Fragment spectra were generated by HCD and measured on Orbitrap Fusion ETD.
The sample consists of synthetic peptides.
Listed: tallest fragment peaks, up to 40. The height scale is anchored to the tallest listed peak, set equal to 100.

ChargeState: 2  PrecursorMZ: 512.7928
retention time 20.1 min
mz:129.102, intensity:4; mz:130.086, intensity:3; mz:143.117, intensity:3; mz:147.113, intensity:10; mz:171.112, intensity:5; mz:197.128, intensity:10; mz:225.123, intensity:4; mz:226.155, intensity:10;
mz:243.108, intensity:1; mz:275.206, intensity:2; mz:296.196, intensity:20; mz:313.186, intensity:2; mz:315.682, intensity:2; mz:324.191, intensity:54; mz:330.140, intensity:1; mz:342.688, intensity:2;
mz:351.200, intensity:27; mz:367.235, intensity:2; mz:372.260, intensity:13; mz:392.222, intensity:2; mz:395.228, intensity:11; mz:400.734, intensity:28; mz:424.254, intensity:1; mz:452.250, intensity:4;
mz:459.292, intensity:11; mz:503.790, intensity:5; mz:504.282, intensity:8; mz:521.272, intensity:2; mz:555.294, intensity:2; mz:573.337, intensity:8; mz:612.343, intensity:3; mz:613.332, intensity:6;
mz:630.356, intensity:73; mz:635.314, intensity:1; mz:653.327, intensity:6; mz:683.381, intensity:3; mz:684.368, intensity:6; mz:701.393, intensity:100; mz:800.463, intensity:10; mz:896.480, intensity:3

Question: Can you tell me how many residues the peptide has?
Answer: 10 residues long.

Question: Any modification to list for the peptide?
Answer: Yes, this peptide has cyclisation to pyroglutamate on the N-terminus.

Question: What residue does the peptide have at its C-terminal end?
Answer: Lysine, i.e. K.

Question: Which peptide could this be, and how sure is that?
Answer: (pyro)-QLVAGNSPKK
P(correct): 0.99
Next best: none found

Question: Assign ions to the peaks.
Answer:
147.113	y1+ +K
275.206	y2+ +K
372.260	y3+ +P
459.292	y4+ +S
573.337	y5+ +N
630.356	y6+ +G
315.682	y6++
701.393	y7+ +A
351.200	y7++
800.463	y8+ +V
400.734	y8++
225.123	b2+ +(pyro)-QL
324.191	b3+ +V
395.228	b4+ +A
452.250	b5+ +G
653.327	b7+ +NS
129.102	y1-H2O+
130.086	y1-NH3+
612.343	y6-H2O+
613.332	y6-NH3+
683.381	y7-H2O+
684.368	y7-NH3+
342.688	y7-NH3++
392.222	y8-NH3++
635.314	b7-H2O+
197.128	a2+
296.196	a3+
367.235	a4+
424.254	a5+
503.790	precursor-H2O++
504.282	precursor-NH3++
143.117	internal-VA-CO
171.112	internal-VA
226.155	internal-PK
243.108	internal-AGN
313.186	internal-SPK
330.140	internal-AGNS

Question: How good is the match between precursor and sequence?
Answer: Computed m/z 512.7929, giving -0.2 ppm error.

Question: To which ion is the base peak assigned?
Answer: Ion: y7+. m/z: 701.393. Corresponds to the last 7 residues (AGNSPKK), charge 1+.

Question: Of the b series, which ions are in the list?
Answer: b2, b3, b4, b5 and b7.

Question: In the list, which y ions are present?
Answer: y1, y2, y3, y4, y5, y6, y7 and y8.